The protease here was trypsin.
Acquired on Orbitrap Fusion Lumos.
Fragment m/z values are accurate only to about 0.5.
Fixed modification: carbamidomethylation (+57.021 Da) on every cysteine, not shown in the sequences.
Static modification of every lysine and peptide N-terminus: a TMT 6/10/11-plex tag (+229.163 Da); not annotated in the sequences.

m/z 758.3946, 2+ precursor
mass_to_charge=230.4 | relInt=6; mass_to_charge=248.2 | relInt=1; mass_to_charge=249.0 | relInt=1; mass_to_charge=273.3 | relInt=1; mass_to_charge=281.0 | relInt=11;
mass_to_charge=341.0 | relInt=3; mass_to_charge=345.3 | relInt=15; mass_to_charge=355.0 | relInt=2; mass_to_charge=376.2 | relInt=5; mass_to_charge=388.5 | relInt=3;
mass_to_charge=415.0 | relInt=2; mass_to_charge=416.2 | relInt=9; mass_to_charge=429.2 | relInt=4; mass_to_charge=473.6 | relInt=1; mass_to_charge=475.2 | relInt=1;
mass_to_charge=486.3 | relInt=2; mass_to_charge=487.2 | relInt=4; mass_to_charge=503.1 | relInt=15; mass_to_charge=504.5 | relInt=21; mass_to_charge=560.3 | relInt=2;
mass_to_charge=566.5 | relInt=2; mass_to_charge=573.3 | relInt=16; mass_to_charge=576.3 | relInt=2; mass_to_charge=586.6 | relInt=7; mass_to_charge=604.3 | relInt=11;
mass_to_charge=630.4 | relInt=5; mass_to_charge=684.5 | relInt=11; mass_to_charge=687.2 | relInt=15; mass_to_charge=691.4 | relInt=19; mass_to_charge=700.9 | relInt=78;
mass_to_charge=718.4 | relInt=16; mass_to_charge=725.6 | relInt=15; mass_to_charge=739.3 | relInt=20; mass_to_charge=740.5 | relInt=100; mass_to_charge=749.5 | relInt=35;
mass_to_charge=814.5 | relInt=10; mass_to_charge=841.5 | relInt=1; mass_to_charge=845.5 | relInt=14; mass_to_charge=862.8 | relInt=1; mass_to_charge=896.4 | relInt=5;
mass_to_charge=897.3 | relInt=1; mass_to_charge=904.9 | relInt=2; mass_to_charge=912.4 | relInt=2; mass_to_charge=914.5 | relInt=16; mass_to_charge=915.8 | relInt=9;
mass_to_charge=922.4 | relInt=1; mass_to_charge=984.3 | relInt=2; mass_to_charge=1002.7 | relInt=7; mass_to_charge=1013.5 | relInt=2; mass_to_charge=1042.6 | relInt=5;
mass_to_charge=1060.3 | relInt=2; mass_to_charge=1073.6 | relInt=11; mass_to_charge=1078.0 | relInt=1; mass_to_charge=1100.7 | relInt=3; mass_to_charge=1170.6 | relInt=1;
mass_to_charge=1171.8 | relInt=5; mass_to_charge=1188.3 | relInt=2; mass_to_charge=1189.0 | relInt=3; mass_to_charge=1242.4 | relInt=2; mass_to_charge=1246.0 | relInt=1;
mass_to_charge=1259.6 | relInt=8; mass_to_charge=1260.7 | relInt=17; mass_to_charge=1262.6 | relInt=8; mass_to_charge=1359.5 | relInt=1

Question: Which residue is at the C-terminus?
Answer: Lysine, K.

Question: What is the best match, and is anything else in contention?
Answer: DASTLQS[+79.9663]QK
Probability correct: 99%

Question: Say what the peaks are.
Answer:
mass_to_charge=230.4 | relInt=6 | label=unknown; mass_to_charge=248.2 | relInt=1 | label=unknown; mass_to_charge=249.0 | relInt=1 | label=unknown; mass_to_charge=273.3 | relInt=1 | label=unknown; mass_to_charge=281.0 | relInt=11 | label=unknown;
mass_to_charge=341.0 | relInt=3 | label=unknown; mass_to_charge=345.3 | relInt=15 | label=b1; mass_to_charge=355.0 | relInt=2 | label=unknown; mass_to_charge=376.2 | relInt=5 | label=y1; mass_to_charge=388.5 | relInt=3 | label=unknown;
mass_to_charge=415.0 | relInt=2 | label=unknown; mass_to_charge=416.2 | relInt=9 | label=b2; mass_to_charge=429.2 | relInt=4 | label=unknown; mass_to_charge=473.6 | relInt=1 | label=unknown; mass_to_charge=475.2 | relInt=1 | label=unknown;
mass_to_charge=486.3 | relInt=2 | label=unknown; mass_to_charge=487.2 | relInt=4 | label=y2-NH3; mass_to_charge=503.1 | relInt=15 | label=b3; mass_to_charge=504.5 | relInt=21 | label=y2; mass_to_charge=560.3 | relInt=2 | label=unknown;
mass_to_charge=566.5 | relInt=2 | label=unknown; mass_to_charge=573.3 | relInt=16 | label=y3-H3PO4; mass_to_charge=576.3 | relInt=2 | label=unknown; mass_to_charge=586.6 | relInt=7 | label=y8^2+; mass_to_charge=604.3 | relInt=11 | label=b4;
mass_to_charge=630.4 | relInt=5 | label=unknown; mass_to_charge=684.5 | relInt=11 | label=unknown; mass_to_charge=687.2 | relInt=15 | label=unknown; mass_to_charge=691.4 | relInt=19 | label=unknown; mass_to_charge=700.9 | relInt=78 | label=unknown;
mass_to_charge=718.4 | relInt=16 | label=unknown; mass_to_charge=725.6 | relInt=15 | label=unknown; mass_to_charge=739.3 | relInt=20 | label=unknown; mass_to_charge=740.5 | relInt=100 | label=unknown; mass_to_charge=749.5 | relInt=35 | label=precursor-H2O^2+;
mass_to_charge=814.5 | relInt=10 | label=y5-H3PO4; mass_to_charge=841.5 | relInt=1 | label=unknown; mass_to_charge=845.5 | relInt=14 | label=b6; mass_to_charge=862.8 | relInt=1 | label=unknown; mass_to_charge=896.4 | relInt=5 | label=unknown;
mass_to_charge=897.3 | relInt=1 | label=unknown; mass_to_charge=904.9 | relInt=2 | label=unknown; mass_to_charge=912.4 | relInt=2 | label=unknown; mass_to_charge=914.5 | relInt=16 | label=b7-H3PO4; mass_to_charge=915.8 | relInt=9 | label=y6-H3PO4;
mass_to_charge=922.4 | relInt=1 | label=unknown; mass_to_charge=984.3 | relInt=2 | label=unknown; mass_to_charge=1002.7 | relInt=7 | label=y7-H3PO4; mass_to_charge=1013.5 | relInt=2 | label=unknown; mass_to_charge=1042.6 | relInt=5 | label=b8-H3PO4;
mass_to_charge=1060.3 | relInt=2 | label=unknown; mass_to_charge=1073.6 | relInt=11 | label=y8-H3PO4; mass_to_charge=1078.0 | relInt=1 | label=unknown; mass_to_charge=1100.7 | relInt=3 | label=y7; mass_to_charge=1170.6 | relInt=1 | label=unknown;
mass_to_charge=1171.8 | relInt=5 | label=y8; mass_to_charge=1188.3 | relInt=2 | label=unknown; mass_to_charge=1189.0 | relInt=3 | label=unknown; mass_to_charge=1242.4 | relInt=2 | label=unknown; mass_to_charge=1246.0 | relInt=1 | label=unknown;
mass_to_charge=1259.6 | relInt=8 | label=unknown; mass_to_charge=1260.7 | relInt=17 | label=unknown; mass_to_charge=1262.6 | relInt=8 | label=unknown; mass_to_charge=1359.5 | relInt=1 | label=unknown

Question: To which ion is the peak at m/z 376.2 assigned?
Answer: The peak at m/z 376.2 comes from y1, that is, the last residue (K), charge 1+.

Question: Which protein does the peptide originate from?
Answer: High mobility group nucleosome-binding domain-containing protein 4 (HMGN4, O00479), residues 74 to 82.

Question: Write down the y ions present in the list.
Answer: y1, y2, y7 and y8.